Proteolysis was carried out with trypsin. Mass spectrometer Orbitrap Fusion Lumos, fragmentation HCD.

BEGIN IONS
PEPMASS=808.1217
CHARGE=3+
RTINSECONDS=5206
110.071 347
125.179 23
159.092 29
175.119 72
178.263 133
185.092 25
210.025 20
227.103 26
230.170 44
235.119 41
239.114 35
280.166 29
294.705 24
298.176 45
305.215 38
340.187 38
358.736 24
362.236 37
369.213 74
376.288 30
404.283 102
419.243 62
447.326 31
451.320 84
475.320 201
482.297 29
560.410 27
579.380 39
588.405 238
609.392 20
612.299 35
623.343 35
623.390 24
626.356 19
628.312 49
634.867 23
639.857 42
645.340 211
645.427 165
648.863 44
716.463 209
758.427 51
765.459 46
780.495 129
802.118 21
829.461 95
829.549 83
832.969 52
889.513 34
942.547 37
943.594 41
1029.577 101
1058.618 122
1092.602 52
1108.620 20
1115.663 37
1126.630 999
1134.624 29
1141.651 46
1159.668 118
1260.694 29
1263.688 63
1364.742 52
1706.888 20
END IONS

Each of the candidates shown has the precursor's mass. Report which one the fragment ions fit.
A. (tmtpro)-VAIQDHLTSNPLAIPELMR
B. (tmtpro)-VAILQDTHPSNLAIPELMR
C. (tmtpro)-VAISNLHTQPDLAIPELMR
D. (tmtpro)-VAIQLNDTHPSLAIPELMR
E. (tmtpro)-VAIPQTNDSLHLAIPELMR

D - (tmtpro)-VAIQLNDTHPSLAIPELMR. Matched b and y ions per candidate: 13 for A, 12 for B, 12 for C, 22 for D and 11 for E.

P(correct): 0.99
Fragment annotation: 175.119: y1, 419.243: y3, 645.340: y5, 758.427: y6, 829.461: y7, 942.547: y8, 1029.577: y9, 1126.630: y10, 1263.688: y11, 1364.742: y12, 1706.888: y15, 404.283: b1, 475.320: b2, 588.405: b3, 716.463: b4, 829.549: b5, 943.594: b6, 1058.618: b7, 1159.668: b8, 648.863: b9++, 832.969: b13++, 889.513: b14++, 628.312: y5-NH3, 1108.620: y10-H2O, 623.343: y11-H2O++, 1141.651: b8-H2O, 639.857: b9-H2O++, 376.288: a1, 447.326: a2, 560.410: a3, 802.118: precursor-H2O+++, 185.092: PS internal, 227.103: PE internal, 235.119: HP internal, 239.114: TH internal, 280.166: PSL-H2O internal, 298.176: PSL internal, 340.187: IPE internal, 369.213: PSLA internal, 482.297: PSLAI internal, 110.071: immonium H, 305.215: intact tag